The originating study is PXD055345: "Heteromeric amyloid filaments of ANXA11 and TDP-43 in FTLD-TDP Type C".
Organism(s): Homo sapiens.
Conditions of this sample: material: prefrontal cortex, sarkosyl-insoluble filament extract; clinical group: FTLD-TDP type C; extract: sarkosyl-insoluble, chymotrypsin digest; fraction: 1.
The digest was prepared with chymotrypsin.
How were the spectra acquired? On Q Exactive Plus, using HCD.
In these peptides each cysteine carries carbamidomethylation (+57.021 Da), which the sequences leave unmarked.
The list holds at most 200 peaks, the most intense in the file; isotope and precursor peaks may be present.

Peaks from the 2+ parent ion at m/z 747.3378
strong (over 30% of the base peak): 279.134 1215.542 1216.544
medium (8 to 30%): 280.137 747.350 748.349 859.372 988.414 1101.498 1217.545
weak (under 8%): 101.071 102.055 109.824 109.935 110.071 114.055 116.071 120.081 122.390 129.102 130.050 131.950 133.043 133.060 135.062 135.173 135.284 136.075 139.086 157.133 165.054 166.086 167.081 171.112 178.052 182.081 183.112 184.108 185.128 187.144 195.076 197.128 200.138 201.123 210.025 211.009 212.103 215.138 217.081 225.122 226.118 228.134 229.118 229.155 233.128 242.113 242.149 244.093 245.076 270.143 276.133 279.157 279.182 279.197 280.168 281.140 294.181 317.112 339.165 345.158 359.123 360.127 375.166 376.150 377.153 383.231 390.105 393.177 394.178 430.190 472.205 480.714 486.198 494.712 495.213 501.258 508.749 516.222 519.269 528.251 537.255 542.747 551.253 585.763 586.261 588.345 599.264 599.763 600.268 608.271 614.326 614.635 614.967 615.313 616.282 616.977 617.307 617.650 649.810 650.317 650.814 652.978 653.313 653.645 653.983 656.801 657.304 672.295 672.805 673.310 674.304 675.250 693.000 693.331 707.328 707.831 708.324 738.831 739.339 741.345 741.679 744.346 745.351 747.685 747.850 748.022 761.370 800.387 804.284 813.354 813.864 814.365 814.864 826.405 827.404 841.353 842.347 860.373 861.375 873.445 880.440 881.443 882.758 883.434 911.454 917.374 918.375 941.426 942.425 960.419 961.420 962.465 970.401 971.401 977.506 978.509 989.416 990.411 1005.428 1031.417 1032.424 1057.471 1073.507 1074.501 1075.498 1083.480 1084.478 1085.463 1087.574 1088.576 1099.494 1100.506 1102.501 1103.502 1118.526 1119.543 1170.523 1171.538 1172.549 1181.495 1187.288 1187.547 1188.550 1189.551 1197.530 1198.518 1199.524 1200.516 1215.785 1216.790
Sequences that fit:
- ALCRDQDELNPY (prob. 99%)
Modifications: only the fixed ones | Calculated mass: 1492.6616 Da | Explained intensity: 64% | Bond coverage: 10 of 11 | Organism: Homo sapiens
Labelled peaks: imm(Q) (101.07), imm(E) (102.06), imm(C(cam)) (133.04), imm(Y) (136.08), a2 (157.13), y1 (182.08), NP-CO internal (184.11), b2 (185.13), LN-CO internal (200.14), NP internal (212.10), DE-CO internal (217.08), LN internal (228.13), DQ internal (244.09), DE internal (245.08), y2 (279.13), b3 (345.16), y3-H2O (375.17), y3-NH3 (376.15), y3-NH3 M+1 (377.15), y3 (393.18), y3 M+1 (394.18), b7 2+ (430.19), DELN internal (472.21), b8-NH3 2+ (486.20), b8 2+ (494.71), b8 2+ M+1 (495.21), b4 (501.26), b9 2+ (551.25), b5-NH3 (599.26), b10 2+ (608.27), b5 (616.28), b11 2+ (656.80), b11 2+ M+1 (657.30), precursor-NH3 2+ (738.83), precursor-NH3 2+ M+1 (739.34), b6 (744.35), b6 M+1 (745.35), b7-NH3 (842.35), b7 (859.37), b7 M+1 (860.37), b7 M+2 (861.38), a8 (960.42), a8 M+1 (961.42), b8-H2O (970.40), b8 (988.41), b8 M+1 (989.42), a9 (1073.51), a9 M+1 (1074.50), a9 M+2 (1075.50), b9-H2O (1083.48), b9-NH3 (1084.48), b9 (1101.50), b9 M+1 (1102.50), b9 M+2 (1103.50), a10 (1187.55), a10 M+1 (1188.55), a10 M+2 (1189.55), b10-H2O (1197.53), b10-NH3 (1198.52), b10-NH3 M+1 (1199.52), b10 (1215.54), b10 M+1 (1216.54), b10 M+2 (1217.55)